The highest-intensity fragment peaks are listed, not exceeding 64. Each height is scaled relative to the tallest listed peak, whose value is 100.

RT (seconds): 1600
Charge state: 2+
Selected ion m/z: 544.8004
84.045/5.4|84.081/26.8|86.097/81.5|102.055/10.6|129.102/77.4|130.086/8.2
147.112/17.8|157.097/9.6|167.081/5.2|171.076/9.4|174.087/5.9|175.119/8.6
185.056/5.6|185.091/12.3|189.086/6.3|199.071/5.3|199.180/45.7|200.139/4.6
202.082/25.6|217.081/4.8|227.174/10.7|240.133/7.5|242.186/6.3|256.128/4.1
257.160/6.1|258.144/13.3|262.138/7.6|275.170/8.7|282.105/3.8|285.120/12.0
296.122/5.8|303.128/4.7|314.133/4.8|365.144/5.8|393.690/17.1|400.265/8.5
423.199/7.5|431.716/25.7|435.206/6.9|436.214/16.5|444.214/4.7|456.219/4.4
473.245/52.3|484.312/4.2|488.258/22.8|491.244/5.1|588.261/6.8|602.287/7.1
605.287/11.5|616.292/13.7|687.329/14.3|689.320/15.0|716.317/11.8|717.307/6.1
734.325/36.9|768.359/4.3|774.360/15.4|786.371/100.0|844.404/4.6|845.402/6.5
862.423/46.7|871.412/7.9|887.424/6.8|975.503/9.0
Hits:
* ILKENSEQK - 0.99
Formula: C46H81N13O17; Calculated mass: 1087.5873 Da; Cleavages seen: 7 of 8; Precursor neutral mass: 1087.586 Da; Residues the ladder does not order: S6-E7
Labelled peaks: 84.045 imm(E-H2O); 84.081 imm(K-NH3); 86.097 imm(L/I); 102.055 imm(E); 129.102 y1-H2O; 130.086 y1-NH3; 147.112 y1; 189.086 int(SE-CO); 199.071 int(SE-H2O); 199.180 a2; 217.081 int(SE); 227.174 b2; 242.186 int(LK); 257.160 y2-H2O; 258.144 y2-NH3; 275.170 y2; 423.199 y7-NH3^2; 431.716 y7^2; 484.312 b4; 488.258 y8^2; 491.244 y4; 588.261 y5-NH3; 605.287 y5; 716.317 y6-H2O; 717.307 y6-NH3; 734.325 y6; 845.402 y7-NH3; 862.423 y7; 975.503 y8
Another precursor seems to contribute: NSTPSEPGSGR, charge 2, m/z 544.75; its peaks: 175.119 y1; 202.082 b2; 303.128 b3; 473.245 y5; 602.287 y6; 689.320 y7; 786.371 y8; 887.424 y9

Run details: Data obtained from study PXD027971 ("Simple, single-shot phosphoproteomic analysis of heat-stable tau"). Species in the dataset: Macaca mulatta and Rattus norvegicus. Experimental condition: material: dorsolateral prefrontal cortex; time: 25.3 years of age; age group: aged; extract: heat-stable fraction, total lysate (unenriched). For digestion, trypsin was used. Acquisition was done on Q Exactive.